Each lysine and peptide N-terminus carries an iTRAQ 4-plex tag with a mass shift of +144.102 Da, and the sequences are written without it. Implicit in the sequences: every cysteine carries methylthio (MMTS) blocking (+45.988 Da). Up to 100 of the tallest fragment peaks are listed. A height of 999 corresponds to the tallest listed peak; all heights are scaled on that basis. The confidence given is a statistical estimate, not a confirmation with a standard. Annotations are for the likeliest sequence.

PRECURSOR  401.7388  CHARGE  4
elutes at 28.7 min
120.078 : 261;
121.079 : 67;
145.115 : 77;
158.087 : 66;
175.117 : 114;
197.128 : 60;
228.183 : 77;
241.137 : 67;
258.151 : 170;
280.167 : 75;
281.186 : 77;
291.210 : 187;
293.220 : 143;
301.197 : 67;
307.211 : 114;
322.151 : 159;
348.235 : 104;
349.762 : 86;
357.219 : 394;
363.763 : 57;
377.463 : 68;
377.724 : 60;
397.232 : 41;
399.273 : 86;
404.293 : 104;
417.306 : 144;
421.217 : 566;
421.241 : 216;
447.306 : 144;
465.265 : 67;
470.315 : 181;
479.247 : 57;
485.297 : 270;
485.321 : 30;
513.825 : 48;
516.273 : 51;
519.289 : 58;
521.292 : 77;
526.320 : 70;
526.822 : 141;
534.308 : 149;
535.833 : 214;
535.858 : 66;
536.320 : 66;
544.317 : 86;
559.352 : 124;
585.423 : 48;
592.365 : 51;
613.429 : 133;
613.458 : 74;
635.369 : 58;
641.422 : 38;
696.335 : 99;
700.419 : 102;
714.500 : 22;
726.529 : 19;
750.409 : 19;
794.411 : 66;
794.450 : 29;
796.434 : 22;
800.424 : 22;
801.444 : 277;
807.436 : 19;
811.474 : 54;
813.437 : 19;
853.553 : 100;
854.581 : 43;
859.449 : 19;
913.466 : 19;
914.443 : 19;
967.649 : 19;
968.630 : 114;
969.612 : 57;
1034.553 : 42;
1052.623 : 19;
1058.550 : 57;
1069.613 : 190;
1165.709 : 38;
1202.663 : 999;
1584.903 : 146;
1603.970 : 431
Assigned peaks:
175.117 y1
322.151 y2
421.217 y3
534.308 y4
417.306 b1
613.429 b3
307.211 b3 2+
363.763 b4 2+
399.273 b5 2+
854.581 b6
969.612 b7
485.297 b7 2+
535.833 b8 2+
592.365 b9 2+
1052.623 b8-H2O
526.822 b8-H2O 2+
1165.709 b9-H2O
585.423 a3
397.232 p-H2O 4+
Putative peptide: KPVIAGDTLVM[Oxidation]R
Confidence: 99%
Could also be: none found
PTMs: oxidation on M11
Chemical formula: C65[13C]6H126N18[15N]2O19S
Precursor mass error: -6.8 ppm
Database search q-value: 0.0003
Order not shown by the fragments: P2-V3

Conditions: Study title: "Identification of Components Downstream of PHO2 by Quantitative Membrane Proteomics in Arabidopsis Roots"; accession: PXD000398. Source species: Arabidopsis thaliana. Conditions of this sample: material: root; fraction: SCX fraction 48. Digestion of the proteins employed trypsin. Instrument used: TripleTOF 5600.